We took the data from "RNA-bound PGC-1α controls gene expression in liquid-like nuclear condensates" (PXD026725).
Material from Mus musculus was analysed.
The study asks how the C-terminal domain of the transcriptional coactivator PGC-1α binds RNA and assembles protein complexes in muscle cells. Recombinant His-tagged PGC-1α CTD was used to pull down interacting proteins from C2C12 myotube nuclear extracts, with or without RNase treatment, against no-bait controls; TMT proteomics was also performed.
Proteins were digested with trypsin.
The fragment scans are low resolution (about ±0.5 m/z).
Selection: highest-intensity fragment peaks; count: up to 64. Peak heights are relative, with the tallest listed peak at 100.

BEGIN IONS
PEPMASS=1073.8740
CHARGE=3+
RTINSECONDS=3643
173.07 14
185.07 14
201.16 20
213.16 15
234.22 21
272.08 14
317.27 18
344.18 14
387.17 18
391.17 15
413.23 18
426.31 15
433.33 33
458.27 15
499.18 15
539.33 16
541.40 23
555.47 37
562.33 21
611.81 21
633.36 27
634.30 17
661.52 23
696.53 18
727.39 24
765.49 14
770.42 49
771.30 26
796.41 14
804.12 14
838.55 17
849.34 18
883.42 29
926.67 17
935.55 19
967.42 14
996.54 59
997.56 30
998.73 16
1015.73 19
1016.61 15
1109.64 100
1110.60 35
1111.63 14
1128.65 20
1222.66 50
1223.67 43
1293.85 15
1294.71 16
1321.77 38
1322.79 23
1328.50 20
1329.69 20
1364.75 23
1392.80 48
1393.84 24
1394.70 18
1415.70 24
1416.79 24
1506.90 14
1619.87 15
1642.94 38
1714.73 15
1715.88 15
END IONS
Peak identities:
234.22 → y2
433.33 → y4
562.33 → y5
633.36 → y6
317.27 → y6++
770.42 → y7
883.42 → y8
1128.65 → y10
1415.70 → y13
1714.73 → y16
201.16 → b2
272.08 → b3
458.27 → b5
727.39 → b7
996.54 → b10
1109.64 → b11
555.47 → b11++
1222.66 → b12
611.81 → b12++
1321.77 → b13
661.52 → b13++
1392.80 → b14
1619.87 → b16
1329.69 → b26++
344.18 → y3-H2O
173.07 → a2
1364.75 → a14
771.30 → y7 13C
997.56 → b10 13C
1110.60 → b11 13C
1223.67 → b12 13C
1322.79 → b13 13C
1393.84 → b14 13C
1416.79 → y13 13C
1715.88 → y16 13C
Potential peptides:
* AEAADLRPGDIIVAINGQSAENMLHAEAQSK, 99%
Monoisotopic mass: 3218.5990 Da
Share of listed intensity explained: 67%
Bond coverage: 19 of 30
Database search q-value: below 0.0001
Protein match: PDZ and LIM domain protein 2 (Pdlim2, Q8R1G6)
Protein positions: 38-68
Taxon: Mus musculus
Residues whose order the peaks leave open: A1-E2, A4-D5, L6-R7, P8-D10, G17-Q18, S19-E21, N22-M23, A28-Q29, S30-K31